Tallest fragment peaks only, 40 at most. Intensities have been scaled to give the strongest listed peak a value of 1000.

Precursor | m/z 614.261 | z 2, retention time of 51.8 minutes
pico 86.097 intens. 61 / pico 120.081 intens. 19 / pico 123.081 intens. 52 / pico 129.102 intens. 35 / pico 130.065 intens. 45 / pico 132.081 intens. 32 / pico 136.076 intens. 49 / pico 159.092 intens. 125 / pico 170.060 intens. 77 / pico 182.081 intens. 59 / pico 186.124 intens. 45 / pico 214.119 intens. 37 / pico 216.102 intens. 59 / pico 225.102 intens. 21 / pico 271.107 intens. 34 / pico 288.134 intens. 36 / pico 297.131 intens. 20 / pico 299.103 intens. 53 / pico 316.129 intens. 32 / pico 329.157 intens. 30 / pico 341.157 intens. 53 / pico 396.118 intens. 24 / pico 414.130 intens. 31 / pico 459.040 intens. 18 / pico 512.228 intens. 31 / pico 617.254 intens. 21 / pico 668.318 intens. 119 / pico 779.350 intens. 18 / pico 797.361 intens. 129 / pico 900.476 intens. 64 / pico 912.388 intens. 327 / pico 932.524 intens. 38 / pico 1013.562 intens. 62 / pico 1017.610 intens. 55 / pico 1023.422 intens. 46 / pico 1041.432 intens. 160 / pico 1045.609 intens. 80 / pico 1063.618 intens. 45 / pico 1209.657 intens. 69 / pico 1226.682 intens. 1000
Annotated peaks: 182.081 is y1 +Y | 512.228 is y4 +RAC | 668.318 is y6 +GV | 797.361 is y7 +E | 912.388 is y8 +D | 1041.432 is y9 +E | 316.129 is b2 +WE | 779.350 is y7-H2O | 1023.422 is y9-H2O | 288.134 is a2 | 136.076 is Y immonium | 159.092 is W immonium
Rank 1: WEDEGVRACY - firm, 99%
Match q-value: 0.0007
From protein: Guanine nucleotide-binding protein G(s) subunit alpha isoforms short (GNAS, P63092)
Residues: 154-163
Order not fixed by the main ion series: G5-V6, R7-C9

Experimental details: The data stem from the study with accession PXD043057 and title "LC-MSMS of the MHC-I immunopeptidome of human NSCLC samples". Sample species: Homo sapiens. Recorded for this sample: material: lung tumor tissue; clinical group: non-small cell lung carcinoma; extract: MHC class I immunoprecipitation (W6/32), eluted peptides. Enzyme: none (no digestion step). Mass spectrometer: orbitrap.